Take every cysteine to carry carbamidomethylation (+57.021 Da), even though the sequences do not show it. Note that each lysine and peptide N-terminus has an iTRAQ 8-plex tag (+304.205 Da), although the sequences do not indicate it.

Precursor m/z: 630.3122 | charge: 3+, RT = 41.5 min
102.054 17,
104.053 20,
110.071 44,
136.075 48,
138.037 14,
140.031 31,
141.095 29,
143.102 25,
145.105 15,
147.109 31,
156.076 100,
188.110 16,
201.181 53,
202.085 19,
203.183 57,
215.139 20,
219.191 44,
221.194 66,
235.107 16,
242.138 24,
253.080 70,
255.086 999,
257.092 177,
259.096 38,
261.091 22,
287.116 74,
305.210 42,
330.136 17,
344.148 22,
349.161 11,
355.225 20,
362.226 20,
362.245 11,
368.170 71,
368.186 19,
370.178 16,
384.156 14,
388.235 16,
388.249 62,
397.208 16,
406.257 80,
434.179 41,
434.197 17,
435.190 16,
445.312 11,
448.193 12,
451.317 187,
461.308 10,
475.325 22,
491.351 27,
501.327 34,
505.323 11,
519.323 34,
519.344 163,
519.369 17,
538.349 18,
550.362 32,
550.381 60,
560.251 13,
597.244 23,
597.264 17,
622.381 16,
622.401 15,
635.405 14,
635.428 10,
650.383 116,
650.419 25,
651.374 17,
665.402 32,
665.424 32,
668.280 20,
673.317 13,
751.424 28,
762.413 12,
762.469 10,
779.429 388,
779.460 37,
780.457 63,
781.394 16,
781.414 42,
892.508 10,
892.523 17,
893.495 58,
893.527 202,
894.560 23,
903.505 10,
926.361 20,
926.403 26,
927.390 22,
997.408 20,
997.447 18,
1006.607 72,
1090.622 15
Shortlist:
#1 TLMEIAGSNAYFMH	0.99
Formula: C77[13C]7H129N20[15N]O24S2 | Precursor mass error: -1.0 ppm | Matched intensity: 28% | Bond coverage: 11 of 13 | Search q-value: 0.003 | From protein: ornithine carbamoyltransferase (Ahy_B06g086135, A0A444YWV9)
Interpreted peaks: 156.076 -> y1, 287.116 -> y2, 434.179 -> y3, 597.244 -> y4, 668.280 -> y5, 435.190 -> y7++, 997.408 -> y9, 406.257 -> b1, 519.344 -> b2, 650.383 -> b3, 779.429 -> b4, 892.508 -> b5, 501.327 -> b2-H2O, 491.351 -> a2, 622.381 -> a3, 102.054 -> immonium E, 104.053 -> immonium M, 110.071 -> immonium H, 136.075 -> immonium Y, 305.210 -> cleaved tag

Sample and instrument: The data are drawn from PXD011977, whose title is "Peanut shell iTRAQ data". Source organism: Arachis hypogaea. The sample: run type: fraction series; material: shell; extract: high-pH reversed-phase peptide fraction; itraq channels: mixed treatment conditions. The digesting enzyme was trypsin. The instrument used was TripleTOF 5600.